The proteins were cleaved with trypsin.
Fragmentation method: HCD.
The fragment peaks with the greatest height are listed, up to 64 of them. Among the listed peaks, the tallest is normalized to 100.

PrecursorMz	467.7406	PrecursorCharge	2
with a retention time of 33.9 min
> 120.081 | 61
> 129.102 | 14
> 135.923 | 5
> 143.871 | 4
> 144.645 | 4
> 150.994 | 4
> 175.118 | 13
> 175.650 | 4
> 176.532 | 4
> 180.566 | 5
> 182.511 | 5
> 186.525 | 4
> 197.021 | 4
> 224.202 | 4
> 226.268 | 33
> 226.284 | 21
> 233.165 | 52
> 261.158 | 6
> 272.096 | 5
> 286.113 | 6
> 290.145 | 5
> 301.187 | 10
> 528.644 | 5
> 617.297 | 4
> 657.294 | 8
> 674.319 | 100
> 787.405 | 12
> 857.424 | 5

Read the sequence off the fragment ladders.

Given a precursor m/z of 467.7406 and a charge of 2+, the neutral mass equals 933.467 Da.

y series, read from the C-terminus, beginning at water plus a proton (19.018):
y1 175.118: +156.100 = R
y2 290.145: +115.027 = D
y ion 617.297: +327.152 = a stretch that the mass alone does not identify
y ion 674.319: +57.022 = G
y ion 787.405: +113.086 = L/I
End of the y ladder to MH+: 147.07 = F

Combined: FLG(327.152 Da)DR. These steps give only the mass of each gap. L stands for leucine or isoleucine, which have the same mass.

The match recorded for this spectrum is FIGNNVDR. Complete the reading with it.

327.152 = NNV (calculated 327.154)
Its calculated mass is 933.467 Da, and the precursor gives 933.467.

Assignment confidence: 0.99
What each peak is:
immonium F	120.081
y(1)	175.118
a(2)	233.165
b(2)	261.158
internal-GNN	286.113
y(2)	290.145
y(5)	617.297
y(6)-NH3	657.294
y(6)	674.319
y(7)	787.405